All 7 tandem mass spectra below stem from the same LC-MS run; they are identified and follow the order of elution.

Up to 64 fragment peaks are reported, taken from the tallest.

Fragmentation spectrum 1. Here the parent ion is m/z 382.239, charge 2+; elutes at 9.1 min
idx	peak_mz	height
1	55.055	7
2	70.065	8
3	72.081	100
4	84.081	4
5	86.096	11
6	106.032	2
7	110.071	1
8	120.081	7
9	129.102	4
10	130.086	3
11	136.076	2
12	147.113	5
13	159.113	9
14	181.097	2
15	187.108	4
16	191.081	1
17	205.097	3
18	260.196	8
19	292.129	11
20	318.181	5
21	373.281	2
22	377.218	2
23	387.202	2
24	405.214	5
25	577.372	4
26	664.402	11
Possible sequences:
1. VSGFLLK - secure, 98%
Formula: C37H62N8O9
Organism: Helicobacter pylori
Residues whose order the peaks leave open: G3-F4
Fragment annotation: 72.081 [imm V], 84.081 [imm K-NH3], 86.096 [imm L/I], 120.081 [imm F], 129.102 [y1-H2O], 130.086 [y1-NH3], 147.113 [y1], 159.113 [a2], 187.108 [b2], 205.097 [GF internal], 260.196 [y2], 292.129 [SGF internal], 318.181 [GFL internal], 373.281 [y3], 405.214 [SGFL internal], 577.372 [y5], 664.402 [y6]

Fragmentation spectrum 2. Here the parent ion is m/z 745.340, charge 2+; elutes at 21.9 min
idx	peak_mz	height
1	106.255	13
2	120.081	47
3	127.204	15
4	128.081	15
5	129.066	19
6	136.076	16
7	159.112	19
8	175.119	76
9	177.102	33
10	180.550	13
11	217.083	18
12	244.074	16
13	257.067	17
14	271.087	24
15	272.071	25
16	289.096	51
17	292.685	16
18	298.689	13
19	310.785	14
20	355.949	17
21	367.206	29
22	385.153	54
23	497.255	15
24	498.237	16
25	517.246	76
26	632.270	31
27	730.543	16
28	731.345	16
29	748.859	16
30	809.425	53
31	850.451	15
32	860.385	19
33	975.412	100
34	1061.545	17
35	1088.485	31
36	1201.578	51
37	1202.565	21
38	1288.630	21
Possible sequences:
1. QC[+57.0215]LIDEVDGNGNR - secure, 99%
Formula: C58H96N20O24S
Residues whose order the peaks leave open: Q1-C2, G9-N12
Fragment annotation: 175.119 [y1], 271.087 [b2-H2O], 272.071 [b2-NH3], 289.096 [b2], 385.153 [b3-NH3], 497.255 [b4-H2O], 498.237 [b4-NH3], 517.246 [y5], 632.270 [y6], 731.345 [y7], 860.385 [y8], 975.412 [y9], 1088.485 [y10], 1201.578 [y11]

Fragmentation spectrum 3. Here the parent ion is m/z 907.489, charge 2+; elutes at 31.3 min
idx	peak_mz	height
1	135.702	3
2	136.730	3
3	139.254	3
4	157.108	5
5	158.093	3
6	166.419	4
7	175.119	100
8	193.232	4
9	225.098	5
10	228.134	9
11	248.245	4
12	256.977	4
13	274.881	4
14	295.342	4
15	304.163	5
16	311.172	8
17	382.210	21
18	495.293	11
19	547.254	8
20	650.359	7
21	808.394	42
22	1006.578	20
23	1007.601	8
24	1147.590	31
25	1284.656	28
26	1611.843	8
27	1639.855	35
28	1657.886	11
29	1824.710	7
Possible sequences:
1. AGVATIHSLRPFPYER - probable, 90%
Formula: C83H128N24O22
Residues whose order the peaks leave open: A1-V3, A4-H7, S8-R10, P11-Y14
Fragment annotation: 157.108 [y1-H2O], 158.093 [y1-NH3], 175.119 [y1], 225.098 [HS internal], 228.134 [b3], 304.163 [y2], 382.210 [b5-H2O], 495.293 [b6-H2O], 547.254 [y4-NH3], 650.359 [b7], 808.394 [y6], 1006.578 [b10], 1147.590 [y9-NH3], 1284.656 [y10-NH3], 1639.855 [b15]

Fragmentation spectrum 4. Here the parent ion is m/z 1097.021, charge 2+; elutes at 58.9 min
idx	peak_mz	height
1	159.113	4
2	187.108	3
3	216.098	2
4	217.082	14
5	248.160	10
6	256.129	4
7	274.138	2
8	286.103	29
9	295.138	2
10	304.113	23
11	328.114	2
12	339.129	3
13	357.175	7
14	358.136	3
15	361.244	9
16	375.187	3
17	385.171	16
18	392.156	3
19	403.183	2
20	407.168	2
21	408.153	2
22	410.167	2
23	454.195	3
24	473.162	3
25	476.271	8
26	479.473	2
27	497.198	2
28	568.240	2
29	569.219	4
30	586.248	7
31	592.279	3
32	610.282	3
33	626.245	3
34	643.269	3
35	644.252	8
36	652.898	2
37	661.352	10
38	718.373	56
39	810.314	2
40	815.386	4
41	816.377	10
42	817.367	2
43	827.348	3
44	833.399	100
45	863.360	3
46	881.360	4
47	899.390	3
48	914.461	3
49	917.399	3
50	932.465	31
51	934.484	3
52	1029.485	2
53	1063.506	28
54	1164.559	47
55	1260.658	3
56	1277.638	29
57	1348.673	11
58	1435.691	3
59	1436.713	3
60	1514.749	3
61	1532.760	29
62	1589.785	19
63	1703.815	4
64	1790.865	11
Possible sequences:
1. TDSVSDGPSALTMVNGGQDLTK - probable, 90%
Formula: C89H149N25O37S
Organism: Helicobacter pylori
Residues whose order the peaks leave open: T1-D2, D6-N15, G17-Q18, T21-K22
Fragment annotation: 217.082 [b2], 248.160 [y2], 256.129 [PSA internal], 274.138 [SVS internal], 286.103 [b3-H2O], 304.113 [b3], 357.175 [QDL internal], 358.136 [GGQD internal], 361.244 [y3], 375.187 [a4], 385.171 [b4-H2O], 403.183 [b4], 476.271 [y4], 644.252 [b7-H2O], 661.352 [y6], 718.373 [y7], 815.386 [y8-NH3], 914.461 [y9-NH3], 1514.749 [y15-NH3], 1703.815 [y17], 1790.865 [y18]

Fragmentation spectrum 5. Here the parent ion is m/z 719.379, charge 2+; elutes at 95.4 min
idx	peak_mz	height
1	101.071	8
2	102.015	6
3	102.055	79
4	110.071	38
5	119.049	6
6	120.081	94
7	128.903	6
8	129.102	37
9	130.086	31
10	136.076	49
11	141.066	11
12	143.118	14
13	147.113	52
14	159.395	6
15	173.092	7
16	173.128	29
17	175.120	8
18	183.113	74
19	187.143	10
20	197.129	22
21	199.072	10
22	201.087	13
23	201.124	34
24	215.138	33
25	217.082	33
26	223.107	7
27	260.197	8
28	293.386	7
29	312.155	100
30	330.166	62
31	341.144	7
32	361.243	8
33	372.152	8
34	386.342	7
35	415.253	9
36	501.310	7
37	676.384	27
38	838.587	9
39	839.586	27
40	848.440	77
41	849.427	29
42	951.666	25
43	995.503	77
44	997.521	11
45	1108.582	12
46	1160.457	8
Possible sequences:
1. LSEIFGDSVETLK - secure, 99%
Formula: C64H104N14O23
Residues whose order the peaks leave open: L1-S2, G6-D7, S8-E10
Fragment annotation: 102.055 [imm E], 120.081 [imm F], 129.102 [y1-H2O], 130.086 [y1-NH3], 147.113 [y1], 173.128 [a2], 183.113 [b2-H2O], 187.143 [TL-CO internal], 197.129 [TL-H2O internal], 199.072 [SE-H2O internal], 201.124 [b2], 215.138 [TL internal], 217.082 [SE internal], 260.197 [y2], 312.155 [b3-H2O], 330.166 [b3], 361.243 [y3], 676.384 [y6], 848.440 [y8], 995.503 [y9], 1108.582 [y10]

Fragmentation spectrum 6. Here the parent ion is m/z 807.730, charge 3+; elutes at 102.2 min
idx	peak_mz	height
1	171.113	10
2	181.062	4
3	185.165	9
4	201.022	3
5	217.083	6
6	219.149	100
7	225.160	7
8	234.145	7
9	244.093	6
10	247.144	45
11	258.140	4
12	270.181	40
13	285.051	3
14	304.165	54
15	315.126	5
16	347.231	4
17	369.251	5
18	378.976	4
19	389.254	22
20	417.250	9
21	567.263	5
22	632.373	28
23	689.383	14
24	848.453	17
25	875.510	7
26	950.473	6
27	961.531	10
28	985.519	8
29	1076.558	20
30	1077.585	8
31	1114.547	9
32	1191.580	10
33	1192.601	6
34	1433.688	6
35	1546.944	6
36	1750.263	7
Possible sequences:
1. FVGLVIDEDNQDDLTDERISK - secure, 99%
Formula: C103H165N27O40
Organism: Helicobacter pylori
Residues whose order the peaks leave open: F1-V2, V5-D9, N10-Q11, T15-D16, E17-R18, S20-K21
Fragment annotation: 171.113 [GL internal], 217.083 [TD internal], 219.149 [a2], 234.145 [y2], 244.093 [QD internal], 247.144 [b2], 270.181 [VGL internal], 304.165 [b3], 347.231 [y3], 369.251 [VGLV internal], 389.254 [a4], 417.250 [b4], 632.373 [y5], 848.453 [y7], 961.531 [y8], 1076.558 [y9], 1191.580 [y10], 1433.688 [y12]

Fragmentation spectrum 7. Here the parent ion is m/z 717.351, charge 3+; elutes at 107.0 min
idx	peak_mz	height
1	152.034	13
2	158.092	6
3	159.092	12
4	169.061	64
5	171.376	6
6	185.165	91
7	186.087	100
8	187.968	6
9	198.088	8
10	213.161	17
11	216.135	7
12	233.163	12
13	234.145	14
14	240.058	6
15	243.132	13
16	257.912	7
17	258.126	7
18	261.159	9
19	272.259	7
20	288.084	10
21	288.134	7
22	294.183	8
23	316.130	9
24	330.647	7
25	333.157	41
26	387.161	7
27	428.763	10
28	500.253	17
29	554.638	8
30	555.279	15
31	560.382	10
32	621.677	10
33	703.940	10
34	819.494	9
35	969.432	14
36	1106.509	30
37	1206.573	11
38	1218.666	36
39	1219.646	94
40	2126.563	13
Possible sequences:
1. GQFLEWAIVHNHYYGTSK - probable, 90%
Formula: C101H140N26O27
Organism: Helicobacter pylori
Residues whose order the peaks leave open: G1-Q2, L4-V9, H10-Y13, Y14-T16, S17-K18
Fragment annotation: 158.092 [a2], 169.061 [b2-NH3], 185.165 [IV-CO internal], 186.087 [b2], 213.161 [IV internal], 216.135 [y2-H2O], 233.163 [FL-CO internal], 234.145 [y2], 243.132 [LE internal], 258.126 [WA internal], 261.159 [FL internal], 316.130 [b3-NH3], 333.157 [b3], 500.253 [LEWA internal], 555.279 [y5], 1106.509 [y9]

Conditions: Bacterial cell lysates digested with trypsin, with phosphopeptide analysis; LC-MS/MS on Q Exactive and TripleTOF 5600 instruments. Sample conditions: organism: Helicobacter pylori. The peptides come from proteins digested with trypsin.